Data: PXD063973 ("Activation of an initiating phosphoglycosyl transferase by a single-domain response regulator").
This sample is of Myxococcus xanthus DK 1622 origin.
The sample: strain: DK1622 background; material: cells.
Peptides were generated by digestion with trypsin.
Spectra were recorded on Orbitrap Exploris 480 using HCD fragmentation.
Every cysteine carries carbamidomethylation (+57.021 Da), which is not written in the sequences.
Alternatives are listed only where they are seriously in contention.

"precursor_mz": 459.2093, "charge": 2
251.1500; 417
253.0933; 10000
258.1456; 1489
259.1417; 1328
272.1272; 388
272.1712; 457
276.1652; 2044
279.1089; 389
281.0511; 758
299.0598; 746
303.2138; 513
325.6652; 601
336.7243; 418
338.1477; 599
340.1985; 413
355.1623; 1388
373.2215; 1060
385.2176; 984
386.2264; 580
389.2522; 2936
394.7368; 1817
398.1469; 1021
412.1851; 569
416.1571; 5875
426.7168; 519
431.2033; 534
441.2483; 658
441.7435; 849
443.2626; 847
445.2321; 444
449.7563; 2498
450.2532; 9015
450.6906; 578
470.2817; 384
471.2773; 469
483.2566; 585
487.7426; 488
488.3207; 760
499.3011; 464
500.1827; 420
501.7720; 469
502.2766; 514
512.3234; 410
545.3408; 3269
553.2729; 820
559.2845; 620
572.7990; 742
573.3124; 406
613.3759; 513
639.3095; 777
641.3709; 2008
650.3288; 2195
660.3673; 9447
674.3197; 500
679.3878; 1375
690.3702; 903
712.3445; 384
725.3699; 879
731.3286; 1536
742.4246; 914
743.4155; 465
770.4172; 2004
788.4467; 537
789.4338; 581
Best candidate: WGDGEPTR, 99%
Mods: none; Monoisotopic mass: 916.4039 Da; Source protein: GTP cyclohydrolase II (MXAN_0122, Q1DG18); Neutral mass: 916.404 Da
Ions assigned: y(2)-NH3 (259.1417) | y(2) (276.1652) | y(3) (373.2215) | b(4)-H2O (398.1469) | b(4) (416.1571) | parent-NH3++ (450.6906) | y(5) (559.2845) | y(6) (674.3197) | y(7) (731.3286)